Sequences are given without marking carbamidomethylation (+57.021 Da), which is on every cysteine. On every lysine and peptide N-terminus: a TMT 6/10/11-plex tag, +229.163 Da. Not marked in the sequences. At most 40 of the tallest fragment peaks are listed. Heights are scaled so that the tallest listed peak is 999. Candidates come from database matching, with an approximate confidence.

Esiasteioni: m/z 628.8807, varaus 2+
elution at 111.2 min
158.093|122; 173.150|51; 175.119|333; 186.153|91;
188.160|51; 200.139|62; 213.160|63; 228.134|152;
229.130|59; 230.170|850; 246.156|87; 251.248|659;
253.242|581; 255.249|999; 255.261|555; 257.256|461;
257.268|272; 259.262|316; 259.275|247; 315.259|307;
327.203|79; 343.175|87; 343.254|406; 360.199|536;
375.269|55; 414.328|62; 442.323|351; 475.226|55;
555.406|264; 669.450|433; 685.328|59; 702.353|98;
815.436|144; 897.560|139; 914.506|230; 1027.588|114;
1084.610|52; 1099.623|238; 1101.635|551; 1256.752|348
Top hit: LVLNIDNAR
Certainty: secure
Modifications: only the fixed ones
Molecular formula: C52[13C]4H98N15[15N]O16
Calculated monoisotopic mass: 1255.7451 Da
Precursor mass error: +1.4 ppm
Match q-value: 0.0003
Order not shown by the fragments: none
Identified fragments:
158.093|122 y1-NH3; 173.150|51 ?; 175.119|333 y1; 186.153|91 ?;
188.160|51 ?; 200.139|62 ?; 213.160|63 ?; 228.134|152 ?;
229.130|59 y2-NH3; 230.170|850 cleaved tag; 246.156|87 y2; 251.248|659 ?;
253.242|581 ?; 255.249|999 ?; 255.261|555 ?; 257.256|461 ?;
257.268|272 ?; 259.262|316 ?; 259.275|247 ?; 315.259|307 a1;
327.203|79 VLN internal; 343.175|87 y3-NH3; 343.254|406 b1; 360.199|536 y3;
375.269|55 ?; 414.328|62 a2; 442.323|351 b2; 475.226|55 y4;
555.406|264 b3; 669.450|433 b4; 685.328|59 y6-NH3; 702.353|98 y6;
815.436|144 y7; 897.560|139 b6; 914.506|230 y8; 1027.588|114 ?;
1084.610|52 ?; 1099.623|238 ?; 1101.635|551 ?; 1256.752|348 precursor

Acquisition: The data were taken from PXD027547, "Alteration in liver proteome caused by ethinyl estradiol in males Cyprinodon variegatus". Taxon: Cyprinodon variegatus. Digestion enzyme: trypsin. Mass spectrometer: LTQ Orbitrap Elite.